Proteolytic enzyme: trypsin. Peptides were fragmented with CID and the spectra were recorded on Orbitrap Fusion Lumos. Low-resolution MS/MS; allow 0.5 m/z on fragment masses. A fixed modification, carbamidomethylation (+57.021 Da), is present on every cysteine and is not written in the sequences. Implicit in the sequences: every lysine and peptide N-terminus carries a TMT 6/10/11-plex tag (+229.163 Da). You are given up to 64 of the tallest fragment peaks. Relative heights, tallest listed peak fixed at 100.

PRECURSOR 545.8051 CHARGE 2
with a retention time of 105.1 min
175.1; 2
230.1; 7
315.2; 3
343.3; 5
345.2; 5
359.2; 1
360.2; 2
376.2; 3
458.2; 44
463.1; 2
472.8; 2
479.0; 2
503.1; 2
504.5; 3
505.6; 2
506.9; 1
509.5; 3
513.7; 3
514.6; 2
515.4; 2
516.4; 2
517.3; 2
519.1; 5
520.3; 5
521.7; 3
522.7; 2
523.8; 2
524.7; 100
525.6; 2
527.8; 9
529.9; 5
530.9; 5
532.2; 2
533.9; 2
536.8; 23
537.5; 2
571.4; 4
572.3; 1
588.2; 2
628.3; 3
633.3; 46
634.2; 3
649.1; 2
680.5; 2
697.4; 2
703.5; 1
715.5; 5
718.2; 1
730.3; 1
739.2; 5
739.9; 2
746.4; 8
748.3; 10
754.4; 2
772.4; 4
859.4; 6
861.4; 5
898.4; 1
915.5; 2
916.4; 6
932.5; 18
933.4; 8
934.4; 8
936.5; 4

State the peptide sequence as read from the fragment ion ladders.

Neutral mass 1089.596 Da (precursor m/z 545.8051, 2+).

Beginning at water plus a proton (19.018), read the y ions from the C-terminus:
y1 175.1: +156.1 = R
y? 376.2: +201.1 = a gap that fits N + S (order open)
y? 463.1: +86.9 = S
y? 520.3: +57.2 = G
y? 633.3: +113.0 = L/I
y? 748.3: +115.0 = D
Final y -> MH+: 342.3 = L/I with the terminal +229.16

For the b series, read from the N-terminus and start from a proton (1.007):
b1 343.3: +342.3 = L/I with the terminal +229.16
b2 458.2: +114.9 = D
b3 571.4: +113.2 = L/I
b4 628.3: +56.9 = G
b5 715.5: +87.2 = S
b6 772.4: +56.9 = G
b7 859.4: +87.0 = S
b8 916.4: +57.0 = G
Taking water and the last b ion from MH+ leaves 156.2 = R

matched_peptide = LDLGSGSGR; calculated_mass = 1089.598 Da. These steps cannot tell L from I.

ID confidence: 99%
Ion assignments: y1 = 175.1, a1 = 315.2, b1 = 343.3, y4 = 376.2, b2 = 458.2, y5 = 463.1, y6 = 520.3, prec-H2O++ = 536.8, b3 = 571.4, b3 M+1 = 572.3, b4 = 628.3, y7 = 633.3, y7 M+1 = 634.2, b5 = 715.5, y8 = 748.3, b6 = 772.4, b7 = 859.4, b8 = 916.4